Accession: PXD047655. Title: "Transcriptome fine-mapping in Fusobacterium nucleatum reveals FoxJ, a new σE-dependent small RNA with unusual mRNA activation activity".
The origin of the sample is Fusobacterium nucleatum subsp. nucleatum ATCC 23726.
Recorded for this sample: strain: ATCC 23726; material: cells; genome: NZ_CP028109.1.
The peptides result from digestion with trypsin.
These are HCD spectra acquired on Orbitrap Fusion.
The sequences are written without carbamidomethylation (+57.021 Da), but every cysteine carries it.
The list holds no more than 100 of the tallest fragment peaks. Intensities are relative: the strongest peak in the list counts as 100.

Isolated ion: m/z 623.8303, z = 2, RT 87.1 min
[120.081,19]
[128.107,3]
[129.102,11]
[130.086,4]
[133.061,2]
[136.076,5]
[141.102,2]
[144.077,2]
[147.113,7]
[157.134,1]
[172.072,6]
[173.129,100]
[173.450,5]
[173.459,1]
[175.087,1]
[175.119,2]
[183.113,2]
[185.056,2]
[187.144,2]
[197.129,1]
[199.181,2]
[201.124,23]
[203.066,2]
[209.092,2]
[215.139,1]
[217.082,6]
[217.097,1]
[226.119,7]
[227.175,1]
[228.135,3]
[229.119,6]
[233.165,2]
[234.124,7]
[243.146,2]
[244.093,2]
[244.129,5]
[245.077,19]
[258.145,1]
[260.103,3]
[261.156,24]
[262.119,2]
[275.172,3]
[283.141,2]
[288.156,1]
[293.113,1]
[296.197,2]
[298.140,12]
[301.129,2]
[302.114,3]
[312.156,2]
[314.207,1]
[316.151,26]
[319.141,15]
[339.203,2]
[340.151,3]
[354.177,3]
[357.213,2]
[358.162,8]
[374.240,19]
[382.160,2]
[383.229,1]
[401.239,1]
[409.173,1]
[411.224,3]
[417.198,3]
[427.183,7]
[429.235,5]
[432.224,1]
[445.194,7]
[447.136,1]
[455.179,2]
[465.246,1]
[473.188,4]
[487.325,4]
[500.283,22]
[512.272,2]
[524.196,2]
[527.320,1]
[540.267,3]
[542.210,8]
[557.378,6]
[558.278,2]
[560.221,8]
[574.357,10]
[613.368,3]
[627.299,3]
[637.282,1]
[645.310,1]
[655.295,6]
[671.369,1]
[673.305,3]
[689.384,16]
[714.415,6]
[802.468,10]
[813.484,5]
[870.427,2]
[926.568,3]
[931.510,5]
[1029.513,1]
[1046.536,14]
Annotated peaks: y1 +K = 147.113, y2 +N = 261.156, y3 +I = 374.240, y4 +I = 487.325, y5 +S = 574.357, y6 +D = 689.384, y7 +I = 802.468, y8 +E = 931.510, y9 +D = 1046.536, b2 +SL = 201.124, b3 +D = 316.151, b4 +E = 445.194, b5 +I = 558.278, b6 +D = 673.305, y1-H2O = 129.102, y1-NH3 = 130.086, y2-H2O = 243.146, y2-NH3 = 244.129, y3-NH3 = 357.213, y6-H2O = 671.369, y9-NH3 = 1029.513, b2-H2O = 183.113, b3-H2O = 298.140, b4-H2O = 427.183, b5-H2O = 540.267, b6-H2O = 655.295, a2 = 173.129, a3 = 288.156, a4 = 417.198, a6 = 645.310, internal-DS-H2O = 185.056, internal-II-CO = 199.181, internal-DS = 203.066, internal-DE-CO = 217.082, internal-II = 227.175, internal-IN = 228.135, internal-LD = 229.119, internal-DE = 245.077, internal-SII-H2O = 296.197, internal-SII = 314.207, internal-LDE-H2O = 340.151, internal-LDE = 358.162, internal-IDSI = 429.235, internal-DEID = 473.188
Putative IDs:
* SLDEIDSIINK (almost certain, 99%)
Mods: none
Formula: C53H91N13O21
Monoisotopic mass: 1245.6452 Da
Bonds covered: 9 of 10
Source protein: Cytidylyltransferase (spsF, D5RFG0)
Residues whose order the peaks leave open: S1-L2